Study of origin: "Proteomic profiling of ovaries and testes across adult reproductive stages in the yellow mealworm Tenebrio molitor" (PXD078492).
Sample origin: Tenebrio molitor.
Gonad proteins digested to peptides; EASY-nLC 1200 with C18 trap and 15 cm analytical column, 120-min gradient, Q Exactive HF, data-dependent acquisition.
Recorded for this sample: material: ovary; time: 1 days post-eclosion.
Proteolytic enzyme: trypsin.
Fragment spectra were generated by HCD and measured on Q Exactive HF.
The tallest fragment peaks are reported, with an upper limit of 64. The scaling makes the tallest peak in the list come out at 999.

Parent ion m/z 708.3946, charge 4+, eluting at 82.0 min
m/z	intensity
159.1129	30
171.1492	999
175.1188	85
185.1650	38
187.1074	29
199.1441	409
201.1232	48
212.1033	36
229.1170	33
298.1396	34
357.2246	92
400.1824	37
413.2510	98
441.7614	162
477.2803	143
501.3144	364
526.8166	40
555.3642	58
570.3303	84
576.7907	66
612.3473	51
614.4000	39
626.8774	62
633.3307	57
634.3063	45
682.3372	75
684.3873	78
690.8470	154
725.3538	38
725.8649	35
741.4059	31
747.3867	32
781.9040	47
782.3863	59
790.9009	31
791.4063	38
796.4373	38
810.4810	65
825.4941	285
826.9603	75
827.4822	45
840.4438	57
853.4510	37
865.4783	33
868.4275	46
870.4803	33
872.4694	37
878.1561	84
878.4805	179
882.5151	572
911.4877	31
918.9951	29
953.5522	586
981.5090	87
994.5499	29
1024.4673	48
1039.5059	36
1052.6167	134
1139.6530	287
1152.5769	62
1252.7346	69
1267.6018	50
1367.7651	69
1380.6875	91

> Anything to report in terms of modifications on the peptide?
No modification to report.

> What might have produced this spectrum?
VVISRPTGPSGQGNLDISVAGPNIPTKR
Reliability: confident

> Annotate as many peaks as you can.
175.1188 = y1+; 501.3144 = y4+; 614.4000 = y5+; 825.4941 = y7+; 413.2510 = y7++; 882.5151 = y8+; 441.7614 = y8++; 953.5522 = y9+; 477.2803 = y9++; 1052.6167 = y10+; 526.8166 = y10++; 1139.6530 = y11+; 570.3303 = y11++; 1252.7346 = y12+; 626.8774 = y12++; 1367.7651 = y13+; 684.3873 = y13++; 918.9951 = y18++; 840.4438 = y25+++; 199.1441 = b2+; 555.3642 = b5+; 810.4810 = b8+; 171.1492 = a2+; 159.1129 = int SV-CO; 187.1074 = int SV; 201.1232 = int IS; 212.1033 = int PN; 229.1170 = int LD; 357.2246 = int ISR; 400.1824 = int GNLD

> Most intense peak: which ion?
The m/z 171.1492 peak is a2+, meaning the first 2 residues (VV), charge 1+, minus CO.

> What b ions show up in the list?
b2, b5 and b8.

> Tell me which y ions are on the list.
y1, y4, y5, y7, y8, y9, y10, y11, y12, y13, y18 and y25.

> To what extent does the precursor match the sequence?
theoretical_mz=708.3938; error=+1.1 ppm.